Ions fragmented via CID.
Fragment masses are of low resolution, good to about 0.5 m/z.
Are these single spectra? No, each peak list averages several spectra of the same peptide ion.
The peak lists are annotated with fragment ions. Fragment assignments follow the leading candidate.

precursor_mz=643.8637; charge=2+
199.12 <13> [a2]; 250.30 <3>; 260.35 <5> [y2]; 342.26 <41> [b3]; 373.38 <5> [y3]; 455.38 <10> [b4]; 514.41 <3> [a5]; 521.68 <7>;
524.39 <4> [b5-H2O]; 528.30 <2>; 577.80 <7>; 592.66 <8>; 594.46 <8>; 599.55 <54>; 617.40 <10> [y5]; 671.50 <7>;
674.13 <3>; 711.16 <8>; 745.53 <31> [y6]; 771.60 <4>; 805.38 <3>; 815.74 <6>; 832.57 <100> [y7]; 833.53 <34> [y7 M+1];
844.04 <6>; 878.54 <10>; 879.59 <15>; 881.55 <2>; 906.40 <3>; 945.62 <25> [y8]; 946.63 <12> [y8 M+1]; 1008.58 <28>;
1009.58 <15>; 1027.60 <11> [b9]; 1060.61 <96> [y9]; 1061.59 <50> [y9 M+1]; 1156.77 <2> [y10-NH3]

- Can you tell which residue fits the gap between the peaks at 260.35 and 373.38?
  The residue matching the gap of 113.03 is leucine or isoleucine (L/I), residue mass 113.08.

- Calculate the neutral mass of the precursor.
  Taking the proton mass 1.00728 off the m/z and then multiplying by 2 gives 1285.713 Da.

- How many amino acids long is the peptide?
  Peptide length = 11 residues.

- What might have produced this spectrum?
  LLDLSQDELIK (confident, 99%)

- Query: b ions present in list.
  b3, b4 and b9.

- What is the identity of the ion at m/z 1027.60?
  For m/z 1027.60, the assignment is b9: the first 9 residues (LLDLSQDEL), charge 1+.

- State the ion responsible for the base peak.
  m/z 832.57: y7, the last 7 residues (SQDELIK), charge 1+.

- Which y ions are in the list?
  y2, y3, y5, y6, y7, y8 and y9.